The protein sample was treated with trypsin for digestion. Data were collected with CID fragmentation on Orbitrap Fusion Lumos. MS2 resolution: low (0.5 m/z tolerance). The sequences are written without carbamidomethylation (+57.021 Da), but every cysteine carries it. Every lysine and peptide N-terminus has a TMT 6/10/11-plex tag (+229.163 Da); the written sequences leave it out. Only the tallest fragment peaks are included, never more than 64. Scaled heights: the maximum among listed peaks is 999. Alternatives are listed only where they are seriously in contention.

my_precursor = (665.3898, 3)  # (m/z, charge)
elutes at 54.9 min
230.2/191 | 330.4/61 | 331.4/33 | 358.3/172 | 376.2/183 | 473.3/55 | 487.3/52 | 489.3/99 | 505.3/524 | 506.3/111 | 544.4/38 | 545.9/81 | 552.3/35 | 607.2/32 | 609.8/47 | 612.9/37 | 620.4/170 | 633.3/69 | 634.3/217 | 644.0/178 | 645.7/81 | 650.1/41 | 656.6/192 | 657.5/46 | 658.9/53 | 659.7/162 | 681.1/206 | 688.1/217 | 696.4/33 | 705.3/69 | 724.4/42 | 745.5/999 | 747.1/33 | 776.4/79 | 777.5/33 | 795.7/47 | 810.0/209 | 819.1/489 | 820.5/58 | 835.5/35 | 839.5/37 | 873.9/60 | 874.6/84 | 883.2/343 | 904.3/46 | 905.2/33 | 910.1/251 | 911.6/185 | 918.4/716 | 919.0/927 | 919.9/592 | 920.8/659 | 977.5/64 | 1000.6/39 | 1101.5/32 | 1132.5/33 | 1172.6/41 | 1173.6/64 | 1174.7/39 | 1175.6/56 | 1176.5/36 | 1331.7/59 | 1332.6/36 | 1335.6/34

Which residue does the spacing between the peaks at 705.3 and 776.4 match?
Gap 71.1: alanine (A), residue mass 71.0.

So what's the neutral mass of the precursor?
M = (m/z − 1.00728) × 3 = 1993.148 Da.

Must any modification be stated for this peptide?
No.

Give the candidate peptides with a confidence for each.
1. QFEAAQLKDEK, 99%

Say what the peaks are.
ion	m/z
y1	376.2
y3	620.4
y4	977.5
y4 2+	489.3
y5 2+	545.9
y7 2+	645.7
y8 2+	681.1
y10 2+	819.1
b3	634.3
b4	705.3
b5	776.4
b8 2+	688.1
b7-NH3	1000.6
a1	330.4
b1 or y1-H2O	358.3
y2 or b2	505.3
y9 2+ or b9 2+	745.5
b10 2+ or y10-H2O 2+	810.0
precursor-H2O 3+	659.7
b5 M+1	777.5

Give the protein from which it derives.
50S ribosomal protein L19, chloroplastic (rpl19, B1X3G3), residues 61 to 71.